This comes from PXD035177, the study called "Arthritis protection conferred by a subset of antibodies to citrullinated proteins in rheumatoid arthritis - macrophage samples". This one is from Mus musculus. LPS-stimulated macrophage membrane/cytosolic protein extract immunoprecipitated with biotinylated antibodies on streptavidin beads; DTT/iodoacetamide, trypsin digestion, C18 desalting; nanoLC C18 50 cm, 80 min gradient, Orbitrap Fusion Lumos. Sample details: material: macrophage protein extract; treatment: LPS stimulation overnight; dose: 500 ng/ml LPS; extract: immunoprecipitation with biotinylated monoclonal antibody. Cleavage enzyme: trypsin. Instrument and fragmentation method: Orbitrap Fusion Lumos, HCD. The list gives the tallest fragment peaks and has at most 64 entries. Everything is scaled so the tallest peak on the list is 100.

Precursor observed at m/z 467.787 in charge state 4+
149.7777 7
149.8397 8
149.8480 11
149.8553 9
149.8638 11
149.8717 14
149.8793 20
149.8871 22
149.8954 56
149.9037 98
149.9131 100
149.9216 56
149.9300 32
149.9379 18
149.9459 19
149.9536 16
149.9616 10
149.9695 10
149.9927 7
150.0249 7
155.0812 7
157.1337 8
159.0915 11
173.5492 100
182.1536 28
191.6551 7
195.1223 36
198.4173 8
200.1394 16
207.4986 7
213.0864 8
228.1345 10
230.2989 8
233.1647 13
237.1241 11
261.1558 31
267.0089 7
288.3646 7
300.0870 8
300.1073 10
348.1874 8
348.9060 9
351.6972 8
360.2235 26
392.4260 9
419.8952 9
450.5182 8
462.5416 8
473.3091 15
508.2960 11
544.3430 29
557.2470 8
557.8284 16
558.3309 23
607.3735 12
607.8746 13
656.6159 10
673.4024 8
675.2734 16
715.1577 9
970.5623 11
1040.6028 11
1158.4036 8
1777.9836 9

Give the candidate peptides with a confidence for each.
NLKWLGFRVPLAIVNK 99%

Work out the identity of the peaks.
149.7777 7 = ?
149.8397 8 = ?
149.8480 11 = ?
149.8553 9 = ?
149.8638 11 = ?
149.8717 14 = ?
149.8793 20 = ?
149.8871 22 = ?
149.8954 56 = ?
149.9037 98 = ?
149.9131 100 = ?
149.9216 56 = ?
149.9300 32 = ?
149.9379 18 = ?
149.9459 19 = ?
149.9536 16 = ?
149.9616 10 = ?
149.9695 10 = ?
149.9927 7 = ?
150.0249 7 = ?
155.0812 7 = ?
157.1337 8 = ?
159.0915 11 = Imm-W
173.5492 100 = ?
182.1536 28 = ?
191.6551 7 = ?
195.1223 36 = ?
198.4173 8 = ?
200.1394 16 = a2+
207.4986 7 = ?
213.0864 8 = ?
228.1345 10 = b2+
230.2989 8 = ?
233.1647 13 = ?
237.1241 11 = ?
261.1558 31 = y2+
267.0089 7 = ?
288.3646 7 = ?
300.0870 8 = ?
300.1073 10 = ?
348.1874 8 = ?
348.9060 9 = ?
351.6972 8 = ?
360.2235 26 = y3+
392.4260 9 = ?
419.8952 9 = ?
450.5182 8 = ?
462.5416 8 = ?
473.3091 15 = y4+
508.2960 11 = b8++
544.3430 29 = y5+
557.2470 8 = ?
557.8284 16 = b9++
558.3309 23 = ?
607.3735 12 = y11++
607.8746 13 = y11++ iso1
656.6159 10 = ?
673.4024 8 = ?
675.2734 16 = ?
715.1577 9 = ?
970.5623 11 = ?
1040.6028 11 = ?
1158.4036 8 = ?
1777.9836 9 = ?

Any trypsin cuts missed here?
After K3 and R8; 2 in total.

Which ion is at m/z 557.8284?
The ion b9++ gives the peak at m/z 557.8284; it corresponds to the first 9 residues (NLKWLGFRV), charge 2+.

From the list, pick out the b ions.
b2, b8 and b9.

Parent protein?
Cytoplasmic dynein 1 heavy chain 1 (Dync1h1, Q9JHU4), residues 750 to 765.